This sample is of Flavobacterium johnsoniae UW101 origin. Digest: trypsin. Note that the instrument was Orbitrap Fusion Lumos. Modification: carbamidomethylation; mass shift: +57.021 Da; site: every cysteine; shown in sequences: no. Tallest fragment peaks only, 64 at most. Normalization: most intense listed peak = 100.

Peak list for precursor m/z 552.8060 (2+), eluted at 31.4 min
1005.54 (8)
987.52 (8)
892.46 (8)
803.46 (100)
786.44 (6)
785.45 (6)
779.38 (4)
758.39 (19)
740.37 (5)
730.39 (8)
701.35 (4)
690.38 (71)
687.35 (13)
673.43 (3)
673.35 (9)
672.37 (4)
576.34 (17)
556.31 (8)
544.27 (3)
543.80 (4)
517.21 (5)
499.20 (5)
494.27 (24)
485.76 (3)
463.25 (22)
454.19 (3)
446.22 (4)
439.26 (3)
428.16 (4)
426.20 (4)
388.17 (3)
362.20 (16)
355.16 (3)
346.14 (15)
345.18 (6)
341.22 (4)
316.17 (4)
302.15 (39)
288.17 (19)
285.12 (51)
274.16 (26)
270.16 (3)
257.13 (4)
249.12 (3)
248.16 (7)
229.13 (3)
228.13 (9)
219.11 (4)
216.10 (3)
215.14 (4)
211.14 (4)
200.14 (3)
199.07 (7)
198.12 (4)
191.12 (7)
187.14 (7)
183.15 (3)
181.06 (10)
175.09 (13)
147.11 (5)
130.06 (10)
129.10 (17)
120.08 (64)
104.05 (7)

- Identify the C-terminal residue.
  That is lysine (K).

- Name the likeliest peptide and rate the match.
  {"VW[+15.9949]INLTNTK": "90%"}

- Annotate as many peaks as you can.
  y1-H2O (129.10) | y1 (147.11) | int LT-CO (187.14) | int IN-CO (200.14) | int LT (215.14) | int TN (216.10) | int IN (228.13) | y2 (248.16) | a2 (274.16) | int W[+15.9949]I-CO (288.17) | b2 (302.15) | int W[+15.9949]I (316.17) | int INL (341.22) | y3-NH3 (345.18) | y3 (362.20) | y4-NH3 (446.22) | y4 (463.25) | y8-H2O²⁺ (494.27) | p-H2O²⁺ (543.80) | y5 (576.34) | y6-H2O (672.37) | y6-NH3 (673.35) | y6 (690.38) | y7-H2O (785.45) | y7-NH3 (786.44) | y7 (803.46) | y8-H2O (987.52) | y8 (1005.54)